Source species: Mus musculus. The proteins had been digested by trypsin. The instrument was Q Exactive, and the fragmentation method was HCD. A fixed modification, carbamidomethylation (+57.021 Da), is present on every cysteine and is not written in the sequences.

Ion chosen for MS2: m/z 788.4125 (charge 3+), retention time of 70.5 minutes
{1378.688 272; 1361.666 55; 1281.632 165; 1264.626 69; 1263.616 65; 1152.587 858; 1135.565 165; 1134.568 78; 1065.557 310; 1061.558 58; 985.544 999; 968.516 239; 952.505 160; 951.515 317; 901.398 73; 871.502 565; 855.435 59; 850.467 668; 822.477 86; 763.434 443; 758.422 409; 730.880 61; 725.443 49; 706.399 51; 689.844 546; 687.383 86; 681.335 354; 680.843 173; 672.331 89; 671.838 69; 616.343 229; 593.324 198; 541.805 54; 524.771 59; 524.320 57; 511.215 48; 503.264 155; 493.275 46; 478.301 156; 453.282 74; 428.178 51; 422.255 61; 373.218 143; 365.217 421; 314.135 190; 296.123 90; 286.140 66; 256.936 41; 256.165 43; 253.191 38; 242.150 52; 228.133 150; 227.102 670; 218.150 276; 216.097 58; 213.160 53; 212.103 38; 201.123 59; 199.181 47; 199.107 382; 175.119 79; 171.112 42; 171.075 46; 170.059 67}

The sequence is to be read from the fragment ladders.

Charge 3+ and m/z 788.4125 put the neutral mass of the precursor at 2362.216 Da.

Starting from water plus a proton (19.018), the y series reads from the C-terminus:
y2 218.150: +199.132 = perhaps A + K (order unknown)
y3 365.217: +147.067 = F
y4 478.301: +113.084 = L/I
y5 593.324: +115.023 = D
y7 763.434: +170.110 = perhaps A + V, or G + L/I (order unknown)
y8 850.467: +87.033 = S
y9 951.515: +101.048 = T
y10 1065.557: +114.042 = N
y11 1152.587: +87.030 = S
y12 1281.632: +129.045 = E
y13 1378.688: +97.056 = P
Step from the final y ion to the whole peptide (MH+): 984.53 = unidentified residues

The b ions, taken from the N-terminus, build up from a proton (1.007):
b 503.264: +502.257 = unidentified residues
b 616.343: +113.079 = L/I
b 687.383: +71.040 = A
b 758.422: +71.039 = A
b 871.502: +113.080 = L/I
b 985.544: +114.042 = N

That gives [502.257]LAALNPESNTS[170.110]DLF[199.132]; these steps do not settle the rest. Leu and Ile weigh the same, so both are written L.

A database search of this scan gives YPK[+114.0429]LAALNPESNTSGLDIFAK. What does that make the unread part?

The gap of 502.257 is YPK[+114.0429], calculated 502.254.
The gap of 170.110 is GL, calculated 170.106.
The gap of 199.132 is AK, calculated 199.132.
The peptide's calculated mass is 2362.217 Da.

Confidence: 0.99
What each peak is: 171.112 internal-GL, 199.107 internal-PE-28, 201.123 y(2)-17, 212.103 internal-NP, 216.097 internal-NT, 218.150 y(2), 227.102 internal-PE, 228.133 internal-LN, 256.165 internal-LAA, 286.140 internal-GLD, 296.123 internal-PES-18, 314.135 internal-PES, 365.217 y(3), 373.218 y(7)-18^2, 428.178 internal-NPES, 453.282 internal-PK[+114.0429]L, 478.301 y(4), 493.275 b(8)^2, 503.264 b(3), 524.320 internal-PK[+114.0429]LA, 524.771 y(10)-17^2, 541.805 b(9)^2, 593.324 y(5), 616.343 b(4), 680.843 y(13)-18^2, 681.335 y(13)-17^2, 687.383 b(5), 689.844 y(13)^2, 758.422 b(6), 763.434 y(7), 850.467 y(8), 871.502 b(7), 951.515 y(9), 968.516 b(8)-17, 985.544 b(8), 1065.557 y(10), 1134.568 y(11)-18, 1135.565 y(11)-17, 1152.587 y(11), 1263.616 y(12)-18, 1264.626 y(12)-18+i, 1281.632 y(12), 1361.666 y(13)-17, 1378.688 y(13)